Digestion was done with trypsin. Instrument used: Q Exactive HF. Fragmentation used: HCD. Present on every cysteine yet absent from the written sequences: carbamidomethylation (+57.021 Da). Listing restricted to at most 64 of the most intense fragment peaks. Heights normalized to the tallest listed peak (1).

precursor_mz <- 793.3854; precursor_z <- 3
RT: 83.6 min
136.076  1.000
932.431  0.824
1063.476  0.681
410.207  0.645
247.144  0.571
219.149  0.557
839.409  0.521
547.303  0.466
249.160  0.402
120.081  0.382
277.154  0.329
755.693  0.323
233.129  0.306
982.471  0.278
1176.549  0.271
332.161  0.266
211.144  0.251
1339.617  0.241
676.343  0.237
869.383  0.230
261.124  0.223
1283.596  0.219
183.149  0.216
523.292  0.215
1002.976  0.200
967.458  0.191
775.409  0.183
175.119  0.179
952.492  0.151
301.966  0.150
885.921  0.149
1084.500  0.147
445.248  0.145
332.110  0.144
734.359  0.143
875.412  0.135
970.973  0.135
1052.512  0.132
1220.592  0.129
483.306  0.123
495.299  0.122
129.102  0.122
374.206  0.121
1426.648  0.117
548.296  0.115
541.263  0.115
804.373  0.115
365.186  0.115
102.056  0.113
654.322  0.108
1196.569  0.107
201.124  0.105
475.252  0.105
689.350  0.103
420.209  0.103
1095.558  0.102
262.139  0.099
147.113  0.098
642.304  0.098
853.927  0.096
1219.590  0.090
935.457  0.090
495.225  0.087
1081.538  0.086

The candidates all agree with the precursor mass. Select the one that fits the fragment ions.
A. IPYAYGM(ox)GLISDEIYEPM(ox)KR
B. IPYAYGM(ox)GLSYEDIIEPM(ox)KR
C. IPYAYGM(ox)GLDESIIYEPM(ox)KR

Answer: A
The b and y ion matches total 22 for A, 12 for B and 16 for C.

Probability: 0.99
Fragment ions: imm. E (102.06), imm. Y (136.08), y1 (175.12), a2 (183.15), b2 (211.14), int(SDE) (332.11), int(PYA) (332.16), b3 (374.21), y6++ (420.21), b4 (445.25), y4-CH4SO (483.31), int(PYAY) (495.23), y8++ (541.26), y4 (547.30), y10++ (642.30), y5 (676.34), y19+++ (755.69), y6-CH4SO (775.41), y6 (839.41), y15-CH4SO++ (853.93), b8 (869.38), y15++ (885.92), y7-NH3 (935.46), y7 (952.49), y16++ (967.46), y17-CH4SO++ (970.97), b9 (982.47), y17++ (1002.98), y18-CH4SO++ (1052.51), y8 (1081.54), y18++ (1084.50), b10 (1095.56), y9 (1196.57), y10-CH4SO (1219.59), y10-CH4SO iso1 (1220.59), y10 (1283.60), b13 (1426.65)
Probably co-isolated: FVYLMGADDVNVDK, charge 2, m/z 793.38; its peaks: y1 (147.11), b2 (247.14), y2 (262.14), b3 (410.21), y4 (475.25), b4 (523.29), y6 (689.35), y7 (804.37), y8 (875.41), y9 (932.43), y10 (1063.48), y12 (1339.62)